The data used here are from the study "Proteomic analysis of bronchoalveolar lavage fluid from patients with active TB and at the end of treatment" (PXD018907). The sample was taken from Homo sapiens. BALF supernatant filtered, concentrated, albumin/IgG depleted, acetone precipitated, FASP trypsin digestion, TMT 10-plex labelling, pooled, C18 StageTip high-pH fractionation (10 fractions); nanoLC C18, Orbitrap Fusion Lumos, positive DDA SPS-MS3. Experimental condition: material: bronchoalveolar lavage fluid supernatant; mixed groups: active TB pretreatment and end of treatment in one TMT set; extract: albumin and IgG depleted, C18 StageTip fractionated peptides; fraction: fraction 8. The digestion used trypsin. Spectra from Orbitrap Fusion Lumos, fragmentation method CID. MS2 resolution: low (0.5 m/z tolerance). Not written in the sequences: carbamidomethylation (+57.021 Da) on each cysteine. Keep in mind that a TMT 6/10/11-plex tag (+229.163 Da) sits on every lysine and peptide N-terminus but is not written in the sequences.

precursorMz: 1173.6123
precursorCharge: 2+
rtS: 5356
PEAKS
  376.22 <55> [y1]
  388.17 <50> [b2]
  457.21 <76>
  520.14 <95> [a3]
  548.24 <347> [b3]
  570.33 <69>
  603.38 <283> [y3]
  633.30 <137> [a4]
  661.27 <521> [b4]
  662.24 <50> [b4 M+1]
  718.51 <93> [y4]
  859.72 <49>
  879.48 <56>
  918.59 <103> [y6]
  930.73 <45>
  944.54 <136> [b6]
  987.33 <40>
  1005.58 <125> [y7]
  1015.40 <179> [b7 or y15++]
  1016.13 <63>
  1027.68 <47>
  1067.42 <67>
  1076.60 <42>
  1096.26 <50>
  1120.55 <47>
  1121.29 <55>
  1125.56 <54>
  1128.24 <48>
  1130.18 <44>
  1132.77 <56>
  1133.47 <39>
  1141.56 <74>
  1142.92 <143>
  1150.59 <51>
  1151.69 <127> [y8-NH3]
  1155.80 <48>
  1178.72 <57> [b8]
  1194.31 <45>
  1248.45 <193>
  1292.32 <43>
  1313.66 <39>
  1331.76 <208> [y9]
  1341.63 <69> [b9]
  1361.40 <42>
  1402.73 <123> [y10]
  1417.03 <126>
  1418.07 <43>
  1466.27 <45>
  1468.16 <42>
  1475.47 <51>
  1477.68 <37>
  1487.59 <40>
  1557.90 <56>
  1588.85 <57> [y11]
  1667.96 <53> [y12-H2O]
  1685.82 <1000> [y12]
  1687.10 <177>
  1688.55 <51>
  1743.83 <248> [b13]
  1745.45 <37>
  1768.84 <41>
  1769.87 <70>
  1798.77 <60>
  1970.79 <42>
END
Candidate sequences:
1. SACIPWAYYSTVDQVK - 0.99
PTMs: only the fixed ones | Molecular formula: C102[13C]8H166N22[15N]2O30S | Monoisotopic mass: 2345.2131 Da | Intensity explained: 62% | Cleavages seen: 12 of 15 | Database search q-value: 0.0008 | From protein: Ceruloplasmin (CP, P00450) | Organism: Homo sapiens | Peptide ends: one end was not made by the enzyme